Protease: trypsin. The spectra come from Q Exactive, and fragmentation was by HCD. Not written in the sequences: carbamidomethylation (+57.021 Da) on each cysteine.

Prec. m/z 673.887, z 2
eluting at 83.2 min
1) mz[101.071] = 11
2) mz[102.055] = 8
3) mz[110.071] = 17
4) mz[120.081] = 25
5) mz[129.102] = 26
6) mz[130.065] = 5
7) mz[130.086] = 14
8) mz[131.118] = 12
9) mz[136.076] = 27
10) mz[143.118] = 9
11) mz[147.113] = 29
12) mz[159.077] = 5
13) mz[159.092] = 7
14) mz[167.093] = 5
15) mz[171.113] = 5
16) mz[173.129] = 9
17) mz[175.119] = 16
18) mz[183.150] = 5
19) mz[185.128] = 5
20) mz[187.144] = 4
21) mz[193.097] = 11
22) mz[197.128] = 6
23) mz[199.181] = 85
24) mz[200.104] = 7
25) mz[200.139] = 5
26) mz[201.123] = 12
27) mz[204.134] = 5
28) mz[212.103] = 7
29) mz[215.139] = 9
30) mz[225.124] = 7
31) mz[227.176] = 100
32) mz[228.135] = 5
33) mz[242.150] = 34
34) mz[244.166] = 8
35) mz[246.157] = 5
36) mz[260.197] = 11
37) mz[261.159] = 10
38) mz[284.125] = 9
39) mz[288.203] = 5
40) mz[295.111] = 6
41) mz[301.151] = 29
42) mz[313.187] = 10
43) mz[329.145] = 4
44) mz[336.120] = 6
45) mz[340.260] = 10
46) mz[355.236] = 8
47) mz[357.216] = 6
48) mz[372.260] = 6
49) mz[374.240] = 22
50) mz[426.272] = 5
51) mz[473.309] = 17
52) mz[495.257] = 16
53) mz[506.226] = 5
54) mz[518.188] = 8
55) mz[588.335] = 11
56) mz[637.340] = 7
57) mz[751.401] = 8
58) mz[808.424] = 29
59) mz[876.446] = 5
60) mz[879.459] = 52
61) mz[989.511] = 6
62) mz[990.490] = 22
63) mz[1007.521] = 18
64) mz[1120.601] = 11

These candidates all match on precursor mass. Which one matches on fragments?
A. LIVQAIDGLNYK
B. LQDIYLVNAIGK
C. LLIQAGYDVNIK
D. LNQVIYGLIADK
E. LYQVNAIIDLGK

C
A count of matched b and y ions gives 3 for A, 3 for B, 12 for C, 2 for D and 2 for E.

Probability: 0.99
Annotated peaks: 101.071: immonium Q, 129.102: y1-H2O, 130.086: y1-NH3, 136.076: immonium Y, 147.113: y1, 199.181: a2, 200.104: int(QA), 200.139: int(NI-CO), 227.176: b2, 228.135: int(NI), 242.150: int(IQ), 260.197: y2, 313.187: int(IQA), 329.145: int(DVN), 336.120: int(GYD), 340.260: b3, 355.236: int(LIQ), 357.216: y3-NH3, 374.240: y3, 426.272: int(LIQA), 473.309: y4, 495.257: y9-H2O(2+), 588.335: y5, 751.401: y6, 808.424: y7, 879.459: y8, 989.511: y9-H2O, 990.490: y9-NH3, 1007.521: y9, 1120.601: y10